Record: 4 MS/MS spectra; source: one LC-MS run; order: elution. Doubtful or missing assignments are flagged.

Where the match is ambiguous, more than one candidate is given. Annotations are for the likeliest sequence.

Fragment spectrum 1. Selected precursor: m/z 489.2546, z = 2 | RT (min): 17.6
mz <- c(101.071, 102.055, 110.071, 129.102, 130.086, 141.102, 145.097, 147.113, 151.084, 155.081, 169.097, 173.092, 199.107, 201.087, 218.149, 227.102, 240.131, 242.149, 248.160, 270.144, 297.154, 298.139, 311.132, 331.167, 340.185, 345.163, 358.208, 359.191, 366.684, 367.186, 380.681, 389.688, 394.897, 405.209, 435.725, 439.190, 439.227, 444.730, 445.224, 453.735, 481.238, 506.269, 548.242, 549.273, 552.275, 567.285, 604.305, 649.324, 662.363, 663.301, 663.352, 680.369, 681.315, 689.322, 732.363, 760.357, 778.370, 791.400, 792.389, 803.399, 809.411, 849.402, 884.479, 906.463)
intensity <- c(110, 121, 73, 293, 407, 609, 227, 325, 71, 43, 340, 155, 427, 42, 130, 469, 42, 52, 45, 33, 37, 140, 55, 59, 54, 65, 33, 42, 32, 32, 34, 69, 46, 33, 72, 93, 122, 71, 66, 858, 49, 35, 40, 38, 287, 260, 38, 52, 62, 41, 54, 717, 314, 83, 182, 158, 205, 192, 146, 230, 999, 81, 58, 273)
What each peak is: no assignments
Proposed peptides: no peptide assigned

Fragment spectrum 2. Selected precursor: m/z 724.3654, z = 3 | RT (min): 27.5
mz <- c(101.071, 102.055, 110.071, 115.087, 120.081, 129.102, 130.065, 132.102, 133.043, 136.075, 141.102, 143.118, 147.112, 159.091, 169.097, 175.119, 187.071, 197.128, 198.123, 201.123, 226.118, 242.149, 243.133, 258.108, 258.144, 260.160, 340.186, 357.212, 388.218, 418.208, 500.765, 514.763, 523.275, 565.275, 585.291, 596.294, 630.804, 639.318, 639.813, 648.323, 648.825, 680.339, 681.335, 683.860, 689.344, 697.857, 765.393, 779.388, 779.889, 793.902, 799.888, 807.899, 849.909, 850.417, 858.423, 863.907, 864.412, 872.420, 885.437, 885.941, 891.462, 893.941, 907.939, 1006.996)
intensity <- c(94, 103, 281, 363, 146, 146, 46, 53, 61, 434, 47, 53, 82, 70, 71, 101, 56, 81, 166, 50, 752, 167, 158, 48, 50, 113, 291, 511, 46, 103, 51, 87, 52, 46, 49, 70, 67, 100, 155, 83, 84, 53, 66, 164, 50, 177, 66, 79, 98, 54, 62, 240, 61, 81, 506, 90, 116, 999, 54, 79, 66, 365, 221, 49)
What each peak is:
132.102  y1+
260.160  y2+
357.212  y3+
523.275  b9++
648.323  b11++
697.857  b12++
779.388  b13++
807.899  b14++
872.420  b15++
907.939  b16++
242.149  y2-H2O+
243.133  y2-NH3+
340.186  y3-NH3+
891.462  b8-NH3+
514.763  b9-NH3++
639.318  b11-H2O++
639.813  b11-NH3++
689.344  b12-NH3++
863.907  b15-NH3++
133.043  a1+
141.102  PA-CO internal
169.097  PA internal
187.071  GE internal
198.123  PQ-CO internal
226.118  PQ internal
258.108  GEA internal
101.071  imm. Q
102.055  imm. E
110.071  imm. H
136.075  imm. Y
648.825  b11++ iso1
779.889  b13++ iso1
864.412  b15-NH3++ iso1
Proposed peptides:
#1 C[Carbamidomethyl]PGRRPAIHYSVYGEAPQI, 99%
Modifications: carbamidomethylation on C1 | Matched intensity: 65% | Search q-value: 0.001 | Order not shown by the fragments: C1-H9, Y10-S11

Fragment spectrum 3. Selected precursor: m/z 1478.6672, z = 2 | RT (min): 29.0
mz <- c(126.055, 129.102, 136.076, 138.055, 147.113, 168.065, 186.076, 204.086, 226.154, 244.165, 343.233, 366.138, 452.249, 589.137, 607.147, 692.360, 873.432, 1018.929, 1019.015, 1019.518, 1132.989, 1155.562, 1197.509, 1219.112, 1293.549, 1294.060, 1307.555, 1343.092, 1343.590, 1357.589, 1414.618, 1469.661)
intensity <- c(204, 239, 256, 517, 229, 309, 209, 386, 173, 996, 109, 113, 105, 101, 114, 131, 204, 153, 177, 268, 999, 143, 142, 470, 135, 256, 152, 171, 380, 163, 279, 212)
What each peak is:
147.113  y1+
244.165  y2+
343.233  y3+
692.360  y6+
1019.015  y17++
1219.112  y21++
607.147  b5+
1018.929  b17++
1132.989  b19++
1197.509  b20++
1307.555  b22++
129.102  y1-H2O+
226.154  y2-H2O+
589.137  b5-H2O+
1469.661  parent-H2O++
136.076  imm. Y
1019.518  y17++ iso1
Proposed peptides:
#1 C[Pyro-carbamidomethyl]C[Carbamidomethyl]TDSLAERRPC[Carbamidomethyl]FSALELDEGYVPK, 40%

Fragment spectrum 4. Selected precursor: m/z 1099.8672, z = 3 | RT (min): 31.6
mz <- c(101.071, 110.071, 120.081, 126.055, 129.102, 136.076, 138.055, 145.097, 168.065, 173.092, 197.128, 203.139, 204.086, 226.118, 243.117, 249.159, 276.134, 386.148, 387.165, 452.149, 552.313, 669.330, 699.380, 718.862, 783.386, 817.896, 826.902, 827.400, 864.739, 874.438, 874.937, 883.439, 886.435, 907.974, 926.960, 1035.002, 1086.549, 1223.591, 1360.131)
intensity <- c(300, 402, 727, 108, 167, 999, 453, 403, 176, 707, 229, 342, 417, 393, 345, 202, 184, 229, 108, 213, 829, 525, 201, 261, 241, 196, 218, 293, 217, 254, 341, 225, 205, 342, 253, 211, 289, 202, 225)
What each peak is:
203.139  y2+
886.435  b8+
1086.549  b10+
669.330  b12++
718.862  b13++
783.386  b14++
826.902  b15++
883.439  b16++
926.960  b17++
817.896  b15-H2O++
874.438  b16-H2O++
874.937  b16-NH3++
145.097  TA-CO internal
173.092  TA internal
276.134  FQ internal
101.071  imm. Q
110.071  imm. H
120.081  imm. F
136.076  imm. Y
827.400  b15++ iso1
Proposed peptides:
#1 SVRNSVNELSHNVESISQSSSSNFQYITAL, 90%
Modifications: none | Matched intensity: 58% | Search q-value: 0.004 | Order not shown by the fragments: S1-E8, L9-S10, H11-N12, Q18-T28, A29-L30

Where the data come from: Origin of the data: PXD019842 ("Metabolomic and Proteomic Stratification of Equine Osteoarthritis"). Sample organism: Equus caballus. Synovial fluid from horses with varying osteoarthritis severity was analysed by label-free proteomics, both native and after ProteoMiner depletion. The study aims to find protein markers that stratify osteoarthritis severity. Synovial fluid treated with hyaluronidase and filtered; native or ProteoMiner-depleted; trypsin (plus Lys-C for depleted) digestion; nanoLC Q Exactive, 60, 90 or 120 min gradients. Conditions of this sample: material: synovial fluid; extract: ProteoMiner depleted. Digested with trypsin. MS/MS acquired on Q Exactive.